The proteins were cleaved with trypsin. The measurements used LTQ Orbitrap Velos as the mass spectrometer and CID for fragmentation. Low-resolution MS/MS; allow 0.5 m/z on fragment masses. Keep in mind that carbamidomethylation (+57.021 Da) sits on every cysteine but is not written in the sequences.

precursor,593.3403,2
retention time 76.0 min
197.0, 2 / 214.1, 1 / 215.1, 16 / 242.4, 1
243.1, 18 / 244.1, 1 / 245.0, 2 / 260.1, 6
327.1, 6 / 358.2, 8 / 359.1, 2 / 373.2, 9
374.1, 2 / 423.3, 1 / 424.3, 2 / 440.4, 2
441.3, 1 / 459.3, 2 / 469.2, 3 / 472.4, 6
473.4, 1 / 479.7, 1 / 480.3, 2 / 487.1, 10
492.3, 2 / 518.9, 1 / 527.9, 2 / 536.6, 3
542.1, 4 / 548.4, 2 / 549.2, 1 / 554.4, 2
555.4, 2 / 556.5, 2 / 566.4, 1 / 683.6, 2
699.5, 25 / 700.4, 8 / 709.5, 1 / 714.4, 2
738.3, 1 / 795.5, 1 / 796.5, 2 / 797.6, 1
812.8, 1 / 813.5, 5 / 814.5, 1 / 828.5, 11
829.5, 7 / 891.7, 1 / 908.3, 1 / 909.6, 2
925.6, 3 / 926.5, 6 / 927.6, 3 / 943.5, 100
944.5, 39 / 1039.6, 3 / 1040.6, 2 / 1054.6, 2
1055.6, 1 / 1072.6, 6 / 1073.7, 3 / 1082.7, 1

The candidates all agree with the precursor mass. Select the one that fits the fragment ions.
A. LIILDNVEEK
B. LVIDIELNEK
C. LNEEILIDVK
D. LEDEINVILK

D

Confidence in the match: 99%
Peak annotations: y8 (943.5), y8+i (944.5), y6 (699.5), b2 (243.1), a2 (215.1), y7 (828.5), b4 (487.1), y3 (373.2), y6+i (700.4), b3 (358.2), y7+i (829.5), y9 (1072.6), y2 (260.1), y4 (472.4), b7 (813.5), y8-18 (925.6), b9 (1039.6), y9+i (1073.7), b4-18 (469.2), b8-17 (909.6), y9-18(2+) (527.9), a4 (459.3), b6 (714.4), y3+i (374.1), b9+i (1040.6), b3+i (359.1), b7+i (814.5), y4+i (473.4)